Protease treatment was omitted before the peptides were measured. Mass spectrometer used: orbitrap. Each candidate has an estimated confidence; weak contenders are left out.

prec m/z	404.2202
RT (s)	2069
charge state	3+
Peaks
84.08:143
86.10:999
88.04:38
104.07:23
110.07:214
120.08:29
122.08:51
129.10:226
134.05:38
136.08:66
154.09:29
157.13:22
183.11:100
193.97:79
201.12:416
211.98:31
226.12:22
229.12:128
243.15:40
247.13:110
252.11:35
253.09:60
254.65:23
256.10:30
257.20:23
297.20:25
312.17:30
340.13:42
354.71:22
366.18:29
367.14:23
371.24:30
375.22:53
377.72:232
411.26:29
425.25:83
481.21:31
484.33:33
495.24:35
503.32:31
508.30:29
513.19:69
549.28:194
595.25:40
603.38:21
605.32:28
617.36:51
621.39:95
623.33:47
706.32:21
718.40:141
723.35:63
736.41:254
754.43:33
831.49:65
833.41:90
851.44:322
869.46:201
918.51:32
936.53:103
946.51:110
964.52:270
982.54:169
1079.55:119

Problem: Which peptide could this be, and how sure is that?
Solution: LDIDHNKKID (confidence 99%)

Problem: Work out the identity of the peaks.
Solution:
mz,ion
84.08,immonium K-NH3
86.10,immonium L/I
88.04,immonium D
110.07,immonium H
134.05,y1
201.12,a2
229.12,b2
243.15,int. NK
247.13,y2
252.11,int. HN
253.09,int. DH
257.20,int. KK
367.14,int. DHN
371.24,int. NKK
375.22,y3
377.72,y6^2+
481.21,int. DIDH
484.33,int. NKKI
495.24,int. DHNK
503.32,y4
508.30,int. HNKK
549.28,y9^2+
617.36,y5
736.41,y6-H2O
754.43,y6
851.44,y7-H2O
869.46,y7
936.53,a8
946.51,b8-H2O
964.52,b8
982.54,y8
1079.55,y9-H2O

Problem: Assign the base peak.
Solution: The peak at m/z 86.10 is immonium L/I: the immonium ion of leucine or isoleucine.

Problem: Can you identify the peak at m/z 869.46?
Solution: m/z 869.46 is identified as y7, representing the last 7 residues (DHNKKID), charge 1+.

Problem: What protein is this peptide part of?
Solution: Filaggrin (FLG, P20930), residues 61 to 70.